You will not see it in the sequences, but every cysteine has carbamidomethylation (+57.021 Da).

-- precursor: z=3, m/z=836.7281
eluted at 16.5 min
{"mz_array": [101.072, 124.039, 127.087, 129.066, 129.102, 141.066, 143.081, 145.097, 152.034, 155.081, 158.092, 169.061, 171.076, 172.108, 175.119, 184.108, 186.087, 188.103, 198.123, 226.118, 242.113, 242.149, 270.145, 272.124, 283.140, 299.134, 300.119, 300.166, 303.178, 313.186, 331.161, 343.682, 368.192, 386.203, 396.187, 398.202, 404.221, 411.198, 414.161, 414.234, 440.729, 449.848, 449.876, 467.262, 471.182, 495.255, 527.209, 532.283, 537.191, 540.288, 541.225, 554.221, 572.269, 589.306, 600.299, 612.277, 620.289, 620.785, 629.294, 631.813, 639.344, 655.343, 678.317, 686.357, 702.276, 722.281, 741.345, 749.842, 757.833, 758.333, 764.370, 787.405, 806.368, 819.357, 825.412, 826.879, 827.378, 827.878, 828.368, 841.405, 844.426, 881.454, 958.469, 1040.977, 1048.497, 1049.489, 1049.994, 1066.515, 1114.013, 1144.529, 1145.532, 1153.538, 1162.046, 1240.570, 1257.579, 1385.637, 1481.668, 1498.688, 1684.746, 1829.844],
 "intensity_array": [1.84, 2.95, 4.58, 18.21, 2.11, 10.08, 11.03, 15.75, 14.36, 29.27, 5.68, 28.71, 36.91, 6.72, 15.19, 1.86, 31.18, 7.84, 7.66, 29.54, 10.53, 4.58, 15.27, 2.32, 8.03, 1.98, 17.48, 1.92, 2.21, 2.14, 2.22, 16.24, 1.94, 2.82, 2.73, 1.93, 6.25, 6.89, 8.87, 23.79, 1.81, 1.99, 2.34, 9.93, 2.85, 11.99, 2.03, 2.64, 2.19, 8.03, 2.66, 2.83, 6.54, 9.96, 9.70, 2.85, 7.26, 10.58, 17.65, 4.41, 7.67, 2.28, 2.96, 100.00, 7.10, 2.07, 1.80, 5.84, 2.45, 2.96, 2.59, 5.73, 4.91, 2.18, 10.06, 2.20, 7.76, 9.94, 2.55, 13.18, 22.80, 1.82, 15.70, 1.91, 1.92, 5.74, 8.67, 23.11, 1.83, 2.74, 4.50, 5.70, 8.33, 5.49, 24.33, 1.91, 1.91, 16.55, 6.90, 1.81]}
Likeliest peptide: none found
Neutral mass: 2507.162 Da

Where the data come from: Source species: Homo sapiens. The sample: material: Dupuytren's nodule explant tissue; clinical group: Dupuytren's disease. The protease used was trypsin. Instrument: Q Exactive.